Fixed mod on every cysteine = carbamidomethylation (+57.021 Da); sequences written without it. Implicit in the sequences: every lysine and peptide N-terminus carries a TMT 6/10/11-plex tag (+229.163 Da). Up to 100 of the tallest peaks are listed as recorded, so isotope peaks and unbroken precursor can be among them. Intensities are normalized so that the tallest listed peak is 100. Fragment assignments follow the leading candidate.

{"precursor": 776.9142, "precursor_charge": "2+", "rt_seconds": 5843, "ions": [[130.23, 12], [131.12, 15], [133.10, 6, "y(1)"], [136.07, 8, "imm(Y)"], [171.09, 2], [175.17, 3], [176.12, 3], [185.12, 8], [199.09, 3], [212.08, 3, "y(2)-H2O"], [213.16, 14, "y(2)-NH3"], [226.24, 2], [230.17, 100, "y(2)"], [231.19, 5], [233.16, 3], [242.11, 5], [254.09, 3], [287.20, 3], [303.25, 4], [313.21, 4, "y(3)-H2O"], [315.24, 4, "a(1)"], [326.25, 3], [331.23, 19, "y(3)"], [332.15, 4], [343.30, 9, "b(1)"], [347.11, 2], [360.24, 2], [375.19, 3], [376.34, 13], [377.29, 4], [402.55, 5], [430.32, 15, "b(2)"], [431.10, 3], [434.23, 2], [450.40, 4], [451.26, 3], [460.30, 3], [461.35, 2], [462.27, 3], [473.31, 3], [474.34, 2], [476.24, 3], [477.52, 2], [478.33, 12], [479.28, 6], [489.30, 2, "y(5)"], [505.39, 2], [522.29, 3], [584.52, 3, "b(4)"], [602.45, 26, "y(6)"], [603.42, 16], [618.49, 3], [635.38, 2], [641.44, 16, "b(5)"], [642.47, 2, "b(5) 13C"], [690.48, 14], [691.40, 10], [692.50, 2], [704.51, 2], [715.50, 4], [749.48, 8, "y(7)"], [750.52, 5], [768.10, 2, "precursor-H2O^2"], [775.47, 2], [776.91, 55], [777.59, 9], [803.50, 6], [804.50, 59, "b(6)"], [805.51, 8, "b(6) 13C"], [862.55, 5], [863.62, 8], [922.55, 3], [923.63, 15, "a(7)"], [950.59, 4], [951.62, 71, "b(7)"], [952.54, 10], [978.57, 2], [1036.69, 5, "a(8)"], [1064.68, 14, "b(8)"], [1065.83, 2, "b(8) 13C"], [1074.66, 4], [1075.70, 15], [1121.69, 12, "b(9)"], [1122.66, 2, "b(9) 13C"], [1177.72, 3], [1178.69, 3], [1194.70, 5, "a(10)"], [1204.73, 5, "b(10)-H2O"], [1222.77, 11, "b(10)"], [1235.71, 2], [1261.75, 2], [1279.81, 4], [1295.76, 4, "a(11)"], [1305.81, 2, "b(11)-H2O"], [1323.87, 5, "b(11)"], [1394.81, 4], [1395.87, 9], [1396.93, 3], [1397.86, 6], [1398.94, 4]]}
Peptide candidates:
  LSPGGYFIGTTPN - almost certain
Mods: only the fixed ones
Calculated mass: 1551.8136 Da
Backbone bonds with an ion: 11 of 12
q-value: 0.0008
From protein: mRNA cap guanine-N(7) methyltransferase (RNMT, O43148)
Location: 308-320
Measured neutral mass: 1551.814 Da
Stretches of unproven order: P3-G4

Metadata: Sample species: Homo sapiens. The digest was prepared with trypsin. MS2 spectra: HCD, acquired on Orbitrap Fusion. Fragment tolerance: 0.5 m/z.